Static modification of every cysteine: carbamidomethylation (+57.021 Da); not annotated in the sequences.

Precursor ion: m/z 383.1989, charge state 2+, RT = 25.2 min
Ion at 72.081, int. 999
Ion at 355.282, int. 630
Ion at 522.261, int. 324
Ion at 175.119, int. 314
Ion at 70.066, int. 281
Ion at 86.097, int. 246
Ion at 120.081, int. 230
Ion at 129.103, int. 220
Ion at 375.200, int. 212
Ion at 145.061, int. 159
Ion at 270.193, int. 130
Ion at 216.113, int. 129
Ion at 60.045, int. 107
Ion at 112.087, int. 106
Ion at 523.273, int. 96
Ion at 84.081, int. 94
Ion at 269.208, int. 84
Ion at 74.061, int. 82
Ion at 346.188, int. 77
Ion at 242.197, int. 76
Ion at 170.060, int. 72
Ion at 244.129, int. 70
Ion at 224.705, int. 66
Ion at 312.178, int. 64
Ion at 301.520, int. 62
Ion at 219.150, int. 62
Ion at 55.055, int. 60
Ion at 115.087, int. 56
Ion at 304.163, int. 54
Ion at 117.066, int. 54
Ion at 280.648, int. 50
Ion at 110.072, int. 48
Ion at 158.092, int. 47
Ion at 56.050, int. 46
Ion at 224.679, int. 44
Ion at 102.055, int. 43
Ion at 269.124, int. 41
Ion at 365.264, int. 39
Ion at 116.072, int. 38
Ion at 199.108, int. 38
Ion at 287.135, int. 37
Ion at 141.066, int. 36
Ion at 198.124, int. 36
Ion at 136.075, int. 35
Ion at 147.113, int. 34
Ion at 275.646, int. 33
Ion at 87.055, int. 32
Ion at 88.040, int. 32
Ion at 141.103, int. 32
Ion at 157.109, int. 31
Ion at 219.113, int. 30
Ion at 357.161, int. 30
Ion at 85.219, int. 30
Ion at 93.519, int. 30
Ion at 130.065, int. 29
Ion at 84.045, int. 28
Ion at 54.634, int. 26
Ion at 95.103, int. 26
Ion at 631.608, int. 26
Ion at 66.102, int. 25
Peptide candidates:
* SGVFAER [high]
Mods: none
Chemical formula: C33H52N10O11
Theoretical neutral mass: 764.3817 Da
Mass error: +2.0 ppm
Explained intensity: 45%
Protein match: DUF349 domain-containing protein (OGH68_06205, A0ABY6I2P8)
Protein positions: 262-268
Observed mass: 764.383 Da
Residues whose order the peaks leave open: S1-G2
Fragment matches: 72.08 [immonium V], 522.26 [y4], 175.12 [y1], 120.08 [immonium F], 375.20 [y3], 145.06 [b2], 60.05 [a1], 112.09 [immonium R-NH3], 244.13 [b3], 304.16 [y2], 117.07 [a2], 158.09 [y1-NH3], 102.06 [immonium E], 287.14 [y2-NH3], 157.11 [y1-H2O], 219.11 [int FA], 84.05 [immonium E-H2O]

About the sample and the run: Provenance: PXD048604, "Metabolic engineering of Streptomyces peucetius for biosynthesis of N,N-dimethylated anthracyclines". The sample was obtained from Streptomyces peucetius subsp. caesius. Protease: trypsin. The peptide ions were fragmented by HCD; the mass spectrometer was Q Exactive HF.